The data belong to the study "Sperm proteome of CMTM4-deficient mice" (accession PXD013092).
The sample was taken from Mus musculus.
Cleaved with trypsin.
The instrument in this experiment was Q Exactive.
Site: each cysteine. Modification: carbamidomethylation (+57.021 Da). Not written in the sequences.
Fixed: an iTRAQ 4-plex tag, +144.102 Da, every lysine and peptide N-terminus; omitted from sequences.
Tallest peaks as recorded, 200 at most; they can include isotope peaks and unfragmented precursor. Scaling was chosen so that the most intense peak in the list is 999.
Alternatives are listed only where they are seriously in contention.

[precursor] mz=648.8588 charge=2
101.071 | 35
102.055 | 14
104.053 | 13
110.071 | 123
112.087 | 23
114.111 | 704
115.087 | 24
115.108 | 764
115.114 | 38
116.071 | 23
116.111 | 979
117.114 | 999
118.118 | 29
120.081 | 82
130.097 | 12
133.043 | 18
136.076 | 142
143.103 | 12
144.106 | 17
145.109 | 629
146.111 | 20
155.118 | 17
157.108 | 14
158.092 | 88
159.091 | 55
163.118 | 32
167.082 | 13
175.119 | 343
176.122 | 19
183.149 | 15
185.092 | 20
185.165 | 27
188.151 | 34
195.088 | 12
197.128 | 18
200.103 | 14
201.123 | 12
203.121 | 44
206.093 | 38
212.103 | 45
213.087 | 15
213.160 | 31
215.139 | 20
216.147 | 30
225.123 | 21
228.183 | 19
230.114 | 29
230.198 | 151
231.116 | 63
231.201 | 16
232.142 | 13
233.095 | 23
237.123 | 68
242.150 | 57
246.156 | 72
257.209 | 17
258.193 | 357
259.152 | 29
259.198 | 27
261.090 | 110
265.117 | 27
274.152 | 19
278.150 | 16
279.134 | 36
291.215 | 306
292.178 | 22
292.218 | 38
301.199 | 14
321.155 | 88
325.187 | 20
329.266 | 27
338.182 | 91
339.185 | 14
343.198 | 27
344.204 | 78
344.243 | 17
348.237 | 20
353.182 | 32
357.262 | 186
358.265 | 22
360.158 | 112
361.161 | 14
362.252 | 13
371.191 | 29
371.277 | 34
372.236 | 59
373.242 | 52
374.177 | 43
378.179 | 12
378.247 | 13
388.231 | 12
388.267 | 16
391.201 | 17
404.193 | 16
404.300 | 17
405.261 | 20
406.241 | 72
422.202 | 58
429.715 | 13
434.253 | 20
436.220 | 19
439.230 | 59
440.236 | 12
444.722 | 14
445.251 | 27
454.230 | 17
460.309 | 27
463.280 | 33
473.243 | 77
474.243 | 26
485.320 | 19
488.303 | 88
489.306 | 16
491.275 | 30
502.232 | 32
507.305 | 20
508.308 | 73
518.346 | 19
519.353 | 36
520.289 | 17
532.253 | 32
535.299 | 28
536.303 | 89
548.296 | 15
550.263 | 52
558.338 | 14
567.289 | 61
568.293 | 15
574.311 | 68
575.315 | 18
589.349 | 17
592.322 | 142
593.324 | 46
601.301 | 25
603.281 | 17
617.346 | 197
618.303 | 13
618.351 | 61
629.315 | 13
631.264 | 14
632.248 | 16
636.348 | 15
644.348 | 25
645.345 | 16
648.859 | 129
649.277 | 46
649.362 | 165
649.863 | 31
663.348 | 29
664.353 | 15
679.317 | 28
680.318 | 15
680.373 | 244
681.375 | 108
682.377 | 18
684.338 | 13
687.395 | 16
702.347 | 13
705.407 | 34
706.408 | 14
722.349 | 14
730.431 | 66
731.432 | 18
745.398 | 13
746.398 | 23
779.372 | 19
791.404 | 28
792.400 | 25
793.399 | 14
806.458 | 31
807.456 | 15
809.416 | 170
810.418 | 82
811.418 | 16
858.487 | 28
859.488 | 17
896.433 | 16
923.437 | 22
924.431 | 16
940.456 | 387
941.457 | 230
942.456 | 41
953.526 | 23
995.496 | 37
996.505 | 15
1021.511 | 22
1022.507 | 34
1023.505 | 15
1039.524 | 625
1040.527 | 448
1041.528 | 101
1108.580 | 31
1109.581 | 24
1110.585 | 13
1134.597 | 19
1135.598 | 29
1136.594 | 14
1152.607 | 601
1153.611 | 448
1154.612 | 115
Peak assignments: Imm-Q = 101.071; tag reporter = 114.111; tag reporter = 115.108; tag reporter = 115.114; tag reporter = 116.111; tag reporter = 117.114; tag reporter M+1 = 118.118; Imm-F = 120.081; tag ion = 145.109; tag ion M+1 = 146.111; Imm-W = 159.091; a1 = 188.151; b1 = 216.147; y1 = 291.215; y1 M+1 = 292.218; b2 = 344.204; y2-H2O = 388.231; y2 = 406.241; a3 = 463.280; b3 = 491.275; b4-H2O = 574.311; b4-H2O M+1 = 575.315; b4 = 592.322; b4 M+1 = 593.324; b5-H2O = 687.395; b5 = 705.407; b5 M+1 = 706.408; y5 = 806.458; y5 M+1 = 807.456; y6 = 953.526
Match: AQFTIWDK [90%]
Theoretical neutral mass: 1295.7118 Da; Precursor error: -6.7 ppm; Intensity explained: 36%; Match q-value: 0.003; Protein: Large ribosomal subunit protein mL39 (Mrpl39, Q9JKF7); Species: Mus musculus; Stretches of unproven order: none